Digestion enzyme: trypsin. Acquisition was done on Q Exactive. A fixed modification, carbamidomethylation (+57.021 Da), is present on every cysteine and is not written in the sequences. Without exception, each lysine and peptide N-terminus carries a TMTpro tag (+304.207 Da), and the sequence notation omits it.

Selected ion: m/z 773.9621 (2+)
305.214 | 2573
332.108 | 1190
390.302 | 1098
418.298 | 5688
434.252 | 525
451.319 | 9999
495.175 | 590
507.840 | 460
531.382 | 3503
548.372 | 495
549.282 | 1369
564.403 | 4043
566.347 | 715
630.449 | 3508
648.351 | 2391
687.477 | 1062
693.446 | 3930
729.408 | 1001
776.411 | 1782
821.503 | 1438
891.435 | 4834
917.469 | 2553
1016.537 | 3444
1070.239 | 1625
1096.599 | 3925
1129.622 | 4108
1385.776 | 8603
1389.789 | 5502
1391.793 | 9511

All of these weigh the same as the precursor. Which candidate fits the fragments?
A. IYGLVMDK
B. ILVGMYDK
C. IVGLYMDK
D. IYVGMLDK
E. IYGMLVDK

ILVGMYDK, choice B.

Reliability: firm, 99%
Ions assigned: {"305.214": "intact tag", "390.302": "a1", "418.298": "b1", "451.319": "y1", "531.382": "b2", "566.347": "y2", "630.449": "b3", "687.477": "b4", "729.408": "y3", "917.469": "y5", "1016.537": "y6", "1096.599": "b7", "1129.622": "y7"}